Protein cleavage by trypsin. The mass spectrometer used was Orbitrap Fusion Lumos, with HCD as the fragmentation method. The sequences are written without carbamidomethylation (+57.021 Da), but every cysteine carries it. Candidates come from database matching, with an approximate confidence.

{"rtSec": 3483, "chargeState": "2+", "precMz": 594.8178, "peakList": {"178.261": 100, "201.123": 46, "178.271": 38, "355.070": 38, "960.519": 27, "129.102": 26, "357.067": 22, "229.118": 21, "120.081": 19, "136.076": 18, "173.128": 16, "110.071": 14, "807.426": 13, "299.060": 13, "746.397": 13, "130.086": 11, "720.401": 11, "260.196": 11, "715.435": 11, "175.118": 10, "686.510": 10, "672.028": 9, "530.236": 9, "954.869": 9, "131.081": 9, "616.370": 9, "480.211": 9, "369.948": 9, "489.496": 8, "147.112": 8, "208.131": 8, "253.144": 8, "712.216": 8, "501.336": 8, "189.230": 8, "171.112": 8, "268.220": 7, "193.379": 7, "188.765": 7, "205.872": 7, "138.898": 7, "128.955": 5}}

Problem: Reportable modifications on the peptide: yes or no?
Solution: None.

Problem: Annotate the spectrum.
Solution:
y1 +K	147.112
y2 +L	260.196
y4 +QL	501.336
y5 +D	616.370
y6 +V	715.435
y8 +NM	960.519
b2 +VE	229.118
y1-H2O	129.102
y1-NH3	130.086
a2	201.123

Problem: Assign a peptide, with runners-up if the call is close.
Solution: VENMVDQLLK
Match confidence: 0.99

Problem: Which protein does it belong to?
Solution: Isoleucine--tRNA ligase, cytoplasmic (IARS1, A0A096P232, Papio anubis), residues 577 to 586.